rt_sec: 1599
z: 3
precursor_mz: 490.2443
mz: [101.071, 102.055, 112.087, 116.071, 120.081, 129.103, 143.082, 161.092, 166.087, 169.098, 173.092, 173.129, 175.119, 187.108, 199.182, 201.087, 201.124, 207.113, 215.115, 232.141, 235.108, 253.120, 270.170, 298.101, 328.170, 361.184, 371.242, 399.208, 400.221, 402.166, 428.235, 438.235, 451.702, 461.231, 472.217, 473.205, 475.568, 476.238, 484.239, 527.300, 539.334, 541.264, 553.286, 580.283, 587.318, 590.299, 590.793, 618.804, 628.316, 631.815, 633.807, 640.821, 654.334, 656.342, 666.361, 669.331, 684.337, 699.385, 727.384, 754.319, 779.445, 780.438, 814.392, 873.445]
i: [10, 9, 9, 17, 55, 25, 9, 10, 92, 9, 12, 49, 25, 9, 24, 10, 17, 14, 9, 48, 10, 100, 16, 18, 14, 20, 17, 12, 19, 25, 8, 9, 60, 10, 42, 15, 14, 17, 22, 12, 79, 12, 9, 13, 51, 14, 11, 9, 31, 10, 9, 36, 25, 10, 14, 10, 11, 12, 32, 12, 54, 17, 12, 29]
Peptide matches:
* STTVEAGFVPAPVR with a calcium ion in place of two protons (+37.947 Da) (unlocalised) (40%)
Observed mass: 1467.711 Da
Fragment annotation:
  175.119 y(1)
  371.242 y(3)
  539.334 y(5)
  270.170 y(5) 2+
  590.299 y(11) 2+
  640.821 y(12) 2+
  461.231 y(13) 3+
  631.815 y(12)-H2O 2+
  161.092 a(2)
  484.239 p-H2O 3+
  112.087 imm. R-NH3
  120.081 imm. F

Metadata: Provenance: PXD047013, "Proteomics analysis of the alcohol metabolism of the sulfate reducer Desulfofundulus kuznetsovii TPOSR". Source species: Desulfofundulus sp. TPOSR. Conditions of this sample: strain: TPOSR (DSM 110707); genome: GCF_011393055.1; material: cells; treatment: lactate (20 mM) as electron donor; time: mid-exponential phase. Peptides were produced with trypsin as the protease. The measurements used Orbitrap Exploris 480 as the mass spectrometer and HCD for fragmentation.